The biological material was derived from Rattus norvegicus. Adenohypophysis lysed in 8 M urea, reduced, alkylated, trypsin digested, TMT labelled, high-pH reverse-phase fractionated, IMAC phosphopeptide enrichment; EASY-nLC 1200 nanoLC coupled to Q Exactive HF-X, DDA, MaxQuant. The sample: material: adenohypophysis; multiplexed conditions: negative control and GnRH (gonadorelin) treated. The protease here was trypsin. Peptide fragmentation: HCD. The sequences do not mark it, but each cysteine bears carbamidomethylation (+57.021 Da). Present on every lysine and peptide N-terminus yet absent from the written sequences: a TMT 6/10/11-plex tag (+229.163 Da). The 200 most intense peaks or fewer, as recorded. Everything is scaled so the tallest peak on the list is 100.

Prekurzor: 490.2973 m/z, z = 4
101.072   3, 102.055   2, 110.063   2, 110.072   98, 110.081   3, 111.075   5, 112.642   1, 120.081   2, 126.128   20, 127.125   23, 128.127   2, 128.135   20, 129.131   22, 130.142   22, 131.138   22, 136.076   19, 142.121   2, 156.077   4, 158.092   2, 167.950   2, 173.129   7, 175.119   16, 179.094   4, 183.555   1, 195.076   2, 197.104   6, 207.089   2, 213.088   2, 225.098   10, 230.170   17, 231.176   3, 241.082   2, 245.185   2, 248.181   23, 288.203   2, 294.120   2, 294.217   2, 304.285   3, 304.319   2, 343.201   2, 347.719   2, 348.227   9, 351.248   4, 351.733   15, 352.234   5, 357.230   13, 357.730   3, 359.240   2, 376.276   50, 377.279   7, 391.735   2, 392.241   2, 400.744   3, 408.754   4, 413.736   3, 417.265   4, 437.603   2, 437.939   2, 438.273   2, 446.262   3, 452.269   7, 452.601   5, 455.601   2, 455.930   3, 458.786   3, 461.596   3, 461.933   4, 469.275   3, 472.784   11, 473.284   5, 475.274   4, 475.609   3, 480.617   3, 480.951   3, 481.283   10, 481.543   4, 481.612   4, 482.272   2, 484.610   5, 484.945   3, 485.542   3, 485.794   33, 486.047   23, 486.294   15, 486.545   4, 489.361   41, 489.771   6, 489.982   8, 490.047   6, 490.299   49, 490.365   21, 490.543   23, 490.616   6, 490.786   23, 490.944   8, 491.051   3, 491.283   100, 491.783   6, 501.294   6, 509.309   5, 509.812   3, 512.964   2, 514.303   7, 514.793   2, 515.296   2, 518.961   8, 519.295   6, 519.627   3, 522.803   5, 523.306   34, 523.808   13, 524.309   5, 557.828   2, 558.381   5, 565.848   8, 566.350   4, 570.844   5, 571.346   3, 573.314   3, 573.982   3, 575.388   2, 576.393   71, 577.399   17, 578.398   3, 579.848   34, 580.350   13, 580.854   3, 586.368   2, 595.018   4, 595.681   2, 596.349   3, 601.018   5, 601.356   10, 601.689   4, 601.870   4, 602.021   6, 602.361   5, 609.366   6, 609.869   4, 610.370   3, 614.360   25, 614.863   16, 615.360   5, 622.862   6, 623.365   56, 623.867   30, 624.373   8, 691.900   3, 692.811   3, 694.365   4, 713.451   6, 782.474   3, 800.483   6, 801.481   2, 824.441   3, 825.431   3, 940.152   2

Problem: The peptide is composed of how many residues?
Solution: 11 amino acid residues.

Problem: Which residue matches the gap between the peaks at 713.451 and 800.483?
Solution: Observed 87.032, residue mass 87.032, matched to serine (S).

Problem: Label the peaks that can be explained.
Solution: Q immonium 101.072, H immonium 110.072, H immonium 13C 111.075, reporter ion 126.128, reporter ion 127.125, reporter ion 128.127, reporter ion 128.135, reporter ion 129.131, reporter ion 130.142, reporter ion 131.138, internal-SH-CO 197.104, internal-SH-H2O 207.089, internal-SH 225.098, tag ion 230.170, tag ion 13C 231.176, y_2 2+ 245.185, b_1 2+ 294.217, internal-QTL 343.201, y_4-H2O 2+ 348.227, b_2 2+ 351.733, b_2 2+ 13C 352.234, y_4 2+ 357.230, y_4 2+ 13C 357.730, y_1 376.276, y_1 13C 377.279, y_5-H2O 2+ 391.735, y_5 2+ 400.744, b_3 2+ 408.754, b_8 3+ 461.596, b_8 3+ 13C 461.933, b_4 2+ 472.784, b_4 2+ 13C 473.284, precursor-H2O 4+ 485.794, precursor-NH3 4+ 486.047, precursor-NH3 4+ 13C 486.294, precursor-NH3 4+ 13C2 486.545, precursor 4+ 490.299, b_5-H2O 2+ 514.303, b_5-NH3 2+ 514.793, b_5-NH3 2+ 13C 515.296, b_5 2+ 523.306, b_5 2+ 13C 523.808, b_5 2+ 13C2 524.309, y_3-H2O 558.381, b_6-H2O 2+ 570.844, b_6-H2O 2+ 13C 571.346, y_3 576.393, y_3 13C 577.399, y_3 13C2 578.398, b_6 2+ 579.848, b_6 2+ 13C 580.350, b_6 2+ 13C2 580.854, b_7-H2O 2+ 614.360, b_7-H2O 2+ 13C 614.863, b_7-H2O 2+ 13C2 615.360, b_7 2+ 623.365, b_7 2+ 13C 623.867, b_7 2+ 13C2 624.373, b_8 2+ 691.900, y_4 713.451, y_5-H2O 782.474, y_5 800.483, y_5 13C 801.481

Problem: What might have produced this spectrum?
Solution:
* KDNQTLSHSLK	0.99

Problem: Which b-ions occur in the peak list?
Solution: b1, b2, b3, b4, b5, b6, b7 and b8.

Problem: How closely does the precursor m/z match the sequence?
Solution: The calculated value is m/z 490.2964, and the resulting error is +1.8 ppm.

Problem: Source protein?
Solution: Vesicle transport protein USE1 (Use1, A0A8I6A1D9), residues 216 to 226; number of other genes with the same peptide: 1.